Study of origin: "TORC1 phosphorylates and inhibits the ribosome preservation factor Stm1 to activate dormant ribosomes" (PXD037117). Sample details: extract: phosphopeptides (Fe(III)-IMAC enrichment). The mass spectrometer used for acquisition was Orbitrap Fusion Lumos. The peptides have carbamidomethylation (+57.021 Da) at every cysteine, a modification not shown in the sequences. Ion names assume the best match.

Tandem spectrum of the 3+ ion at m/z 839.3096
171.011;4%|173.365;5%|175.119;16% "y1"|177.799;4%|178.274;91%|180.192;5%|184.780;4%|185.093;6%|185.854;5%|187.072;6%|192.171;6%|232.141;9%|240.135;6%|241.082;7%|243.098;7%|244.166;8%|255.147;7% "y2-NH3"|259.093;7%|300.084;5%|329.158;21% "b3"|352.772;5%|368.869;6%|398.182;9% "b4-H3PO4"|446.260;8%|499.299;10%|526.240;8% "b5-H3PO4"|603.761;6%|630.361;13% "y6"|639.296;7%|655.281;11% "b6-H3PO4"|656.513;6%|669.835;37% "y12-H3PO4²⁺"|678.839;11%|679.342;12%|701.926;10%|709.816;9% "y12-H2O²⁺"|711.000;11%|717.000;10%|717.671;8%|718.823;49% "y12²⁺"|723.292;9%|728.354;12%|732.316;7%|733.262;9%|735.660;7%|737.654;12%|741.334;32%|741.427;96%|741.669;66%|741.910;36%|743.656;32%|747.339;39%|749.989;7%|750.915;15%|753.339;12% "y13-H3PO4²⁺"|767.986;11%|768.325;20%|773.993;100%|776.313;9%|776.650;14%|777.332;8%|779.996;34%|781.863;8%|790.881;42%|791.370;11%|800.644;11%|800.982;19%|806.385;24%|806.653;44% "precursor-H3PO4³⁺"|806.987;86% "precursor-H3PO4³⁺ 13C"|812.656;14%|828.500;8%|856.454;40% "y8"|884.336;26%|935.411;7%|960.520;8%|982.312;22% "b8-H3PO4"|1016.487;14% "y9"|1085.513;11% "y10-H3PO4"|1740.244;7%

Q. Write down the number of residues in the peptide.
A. 20 residues long.

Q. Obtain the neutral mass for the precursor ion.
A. The expression (m/z − 1.00728) × 3 evaluates to 2514.907 Da.

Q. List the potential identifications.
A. RGDS(ph)QECS(ph)PRS(ph)CPELTSGPR 0.99

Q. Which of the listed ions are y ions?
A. y1, y6, y8, y9 and y12.